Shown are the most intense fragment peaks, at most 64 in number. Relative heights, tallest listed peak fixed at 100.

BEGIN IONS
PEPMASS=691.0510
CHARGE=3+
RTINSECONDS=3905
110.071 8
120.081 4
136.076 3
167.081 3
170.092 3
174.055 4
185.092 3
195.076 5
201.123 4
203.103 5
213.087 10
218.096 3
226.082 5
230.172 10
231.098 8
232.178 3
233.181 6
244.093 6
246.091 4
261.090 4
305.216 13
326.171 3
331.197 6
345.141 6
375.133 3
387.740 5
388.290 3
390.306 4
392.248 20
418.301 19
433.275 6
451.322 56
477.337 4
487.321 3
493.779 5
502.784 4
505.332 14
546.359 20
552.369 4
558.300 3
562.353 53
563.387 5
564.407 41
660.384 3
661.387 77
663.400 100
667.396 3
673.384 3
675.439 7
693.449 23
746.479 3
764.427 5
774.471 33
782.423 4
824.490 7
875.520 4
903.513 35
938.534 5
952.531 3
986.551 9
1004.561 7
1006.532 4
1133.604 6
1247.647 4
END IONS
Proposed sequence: [TMTpro]-IQDLETENMELK[TMTpro]
Certainty: 0.90
Mods: a TMTpro tag on the N-terminus and a TMTpro tag on K12 | Molecular formula: C77[13C]14H153N17[15N]4O30S | Calculated mass: 2070.1164 Da | Precursor mass error: +7.1 ppm | Matched intensity: 57% | Cleavages seen: 11 of 11 | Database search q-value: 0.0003 | Precursor neutral mass: 2070.131 Da | Order taken from the database: none
Peak identities: b_3 (661.387) | y_1 (451.322) | y_2 (564.407) | b_5 (903.513) | b_4 (774.471) | y_3 (693.449) | b_2 (546.359) | b_1 (418.301) | tag ion (305.216) | int ET-H2O (213.087) | b_6-H2O (986.551) | int ET (231.098) | y_4 (824.490) | b_6 (1004.561) | y_3-H2O (675.439) | int TEN (345.141) | int QD (244.093) | b_7 (1133.604) | int ET-CO (203.103) | y_5 (938.534) | a_1 (390.306) | a_5 (875.520) | b_8 (1247.647) | int ME (261.090) | int NM (246.091) | int ENM (375.133) | a_4 (746.479) | int NM-CO (218.096)

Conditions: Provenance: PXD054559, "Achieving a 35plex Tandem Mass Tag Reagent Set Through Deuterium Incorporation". Source species: Homo sapiens. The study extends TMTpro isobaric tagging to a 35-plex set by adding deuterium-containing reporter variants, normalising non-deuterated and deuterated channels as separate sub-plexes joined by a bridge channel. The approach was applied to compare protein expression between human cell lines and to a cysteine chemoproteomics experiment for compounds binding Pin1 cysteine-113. Proteins were cut into peptides with trypsin. How were the ions fragmented? By HCD.